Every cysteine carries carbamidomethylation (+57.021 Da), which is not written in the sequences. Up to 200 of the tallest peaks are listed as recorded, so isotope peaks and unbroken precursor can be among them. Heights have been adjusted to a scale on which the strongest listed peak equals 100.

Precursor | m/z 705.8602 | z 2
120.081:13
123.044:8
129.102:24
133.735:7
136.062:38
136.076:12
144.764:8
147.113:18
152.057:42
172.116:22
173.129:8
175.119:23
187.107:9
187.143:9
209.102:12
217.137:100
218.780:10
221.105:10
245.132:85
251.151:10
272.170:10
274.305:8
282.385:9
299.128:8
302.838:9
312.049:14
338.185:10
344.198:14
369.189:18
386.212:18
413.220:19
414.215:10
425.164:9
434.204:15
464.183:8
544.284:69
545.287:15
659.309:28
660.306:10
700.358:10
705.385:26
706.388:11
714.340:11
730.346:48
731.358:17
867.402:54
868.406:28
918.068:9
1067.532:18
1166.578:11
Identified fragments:
175.119 y1 +R
386.212 y3 +PN
544.284 y5 +SA
659.309 y6 +D
730.346 y7 +A
867.402 y8 +H
434.204 y8++
1067.532 y10 +SI
1166.578 y11 +V
245.132 b2 +ML
344.198 b3 +V
369.189 y3-NH3
413.220 b4-H2O
217.137 a2
187.107 int VS
209.102 int HA
251.151 int IH
545.287 y5 isotope
660.306 y6 isotope
868.406 y8 isotope
Best candidate: MLVSIHADSAPNR
Conf.: firm
Lower-ranked matches: none
Molecular formula: C59H99N19O19S
Explained intensity: 60%
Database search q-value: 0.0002
Precursor neutral mass: 1409.706 Da
Order not shown by the fragments: M1-L2, S4-I5, S9-A10, P11-N12

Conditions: The study's record names Candida albicans and Proteus mirabilis HI4320. The proteins had been digested by trypsin. Source instrument: Q Exactive HF.